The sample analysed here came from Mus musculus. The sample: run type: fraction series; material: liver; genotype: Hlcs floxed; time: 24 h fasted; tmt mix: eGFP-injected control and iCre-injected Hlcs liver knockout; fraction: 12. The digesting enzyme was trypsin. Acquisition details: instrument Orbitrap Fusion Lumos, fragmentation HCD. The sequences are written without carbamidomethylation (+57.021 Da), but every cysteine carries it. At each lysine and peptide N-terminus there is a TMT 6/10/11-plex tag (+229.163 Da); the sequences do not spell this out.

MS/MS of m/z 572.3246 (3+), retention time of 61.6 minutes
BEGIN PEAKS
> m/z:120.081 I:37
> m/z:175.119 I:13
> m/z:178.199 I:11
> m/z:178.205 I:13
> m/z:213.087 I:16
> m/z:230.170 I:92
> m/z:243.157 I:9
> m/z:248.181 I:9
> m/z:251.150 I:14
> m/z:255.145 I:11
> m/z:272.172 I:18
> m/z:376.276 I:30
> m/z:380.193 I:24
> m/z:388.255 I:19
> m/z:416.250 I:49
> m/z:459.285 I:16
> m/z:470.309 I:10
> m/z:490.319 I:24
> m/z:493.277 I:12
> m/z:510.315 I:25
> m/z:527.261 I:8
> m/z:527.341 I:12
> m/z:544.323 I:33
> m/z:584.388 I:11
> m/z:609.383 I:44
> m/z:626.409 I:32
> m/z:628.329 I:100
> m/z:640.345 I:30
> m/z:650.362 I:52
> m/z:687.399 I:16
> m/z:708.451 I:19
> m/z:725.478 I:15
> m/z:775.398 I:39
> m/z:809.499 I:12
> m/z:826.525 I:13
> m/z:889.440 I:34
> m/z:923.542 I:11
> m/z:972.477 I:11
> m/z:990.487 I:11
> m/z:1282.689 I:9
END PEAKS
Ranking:
1) WPDFNTVVVRPR, probability 99%
Modified residues: only the fixed ones; Molecular formula: C77[13C]4H124N21[15N]O19; Mass error: +0.1 ppm; Explained intensity: 75%; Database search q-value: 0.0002; From protein: Glycine N-acyltransferase-like protein (Gm4952, Q5FW57); Location: 49-60; Observed mass: 1713.952 Da; Stretches of unproven order: P2-D3, V9-R10
Labelled peaks: 628.329 b3, 230.170 tag ion, 650.362 y11²⁺, 416.250 b1, 609.383 y5-NH3, 775.398 b4, 120.081 F immonium, 889.440 b5, 544.323 y9²⁺, 626.409 y5, 510.315 y4-NH3, 708.451 y6-NH3, 388.255 a1, 272.172 y2, 213.087 internal PD, 725.478 y6, 826.525 y7, 175.119 y1, 527.341 y4, 809.499 y7-NH3, 972.477 b6-H2O, 923.542 y8-NH3, 255.145 y2-NH3, 990.487 b6, 1282.689 y11-NH3